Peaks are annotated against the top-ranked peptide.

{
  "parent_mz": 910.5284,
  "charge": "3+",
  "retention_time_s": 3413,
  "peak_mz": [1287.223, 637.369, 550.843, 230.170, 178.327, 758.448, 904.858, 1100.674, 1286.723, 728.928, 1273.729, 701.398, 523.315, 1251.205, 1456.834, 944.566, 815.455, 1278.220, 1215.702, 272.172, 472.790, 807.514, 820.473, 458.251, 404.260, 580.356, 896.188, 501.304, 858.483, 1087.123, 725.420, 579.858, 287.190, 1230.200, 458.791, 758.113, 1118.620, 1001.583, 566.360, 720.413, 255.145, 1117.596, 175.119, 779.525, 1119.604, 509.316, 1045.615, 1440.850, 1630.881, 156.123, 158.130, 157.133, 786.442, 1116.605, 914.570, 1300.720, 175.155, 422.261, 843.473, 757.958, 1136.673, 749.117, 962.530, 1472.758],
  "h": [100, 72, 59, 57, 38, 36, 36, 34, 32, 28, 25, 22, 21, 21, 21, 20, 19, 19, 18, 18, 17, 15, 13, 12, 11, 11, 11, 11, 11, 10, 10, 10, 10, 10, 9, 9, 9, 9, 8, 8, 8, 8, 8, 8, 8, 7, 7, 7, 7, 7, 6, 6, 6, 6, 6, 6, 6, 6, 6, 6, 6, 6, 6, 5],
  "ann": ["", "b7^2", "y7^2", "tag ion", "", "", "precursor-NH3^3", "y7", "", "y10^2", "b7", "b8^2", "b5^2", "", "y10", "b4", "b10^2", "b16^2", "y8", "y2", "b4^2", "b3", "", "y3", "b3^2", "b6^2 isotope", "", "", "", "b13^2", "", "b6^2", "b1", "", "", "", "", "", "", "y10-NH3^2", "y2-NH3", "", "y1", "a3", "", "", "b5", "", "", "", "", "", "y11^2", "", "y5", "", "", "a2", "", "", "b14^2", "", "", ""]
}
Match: [+229.1629]-GYK[+229.1629]HTLN[+0.9840]QIDSVK[+229.1629]VWPR
ID confidence: confident
Modifications: a TMT 6/10/11-plex tag on the N-terminus, a TMT 6/10/11-plex tag on K3, deamidation on N7 and a TMT 6/10/11-plex tag on K13 | Monoisotopic mass: 2728.5633 Da | Precursor mass error: +0.0 ppm | Share of listed intensity explained: 59% | Backbone bonds with an ion: 14 of 16 | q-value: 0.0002 | Source protein: Alpha-2-HS-glycoprotein (AHSG, P12763) | Protein positions: 55-71 | Precursor neutral mass: 2728.563 Da | Order not fixed by the main ion series: Y2-K3, S11-V12

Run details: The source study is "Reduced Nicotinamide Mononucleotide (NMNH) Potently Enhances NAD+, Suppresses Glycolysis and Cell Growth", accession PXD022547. The sample derives from Homo sapiens. Sample conditions: material: cultured cells. The enzyme used for digestion was trypsin. Acquisition details: instrument Orbitrap Fusion Lumos, fragmentation HCD.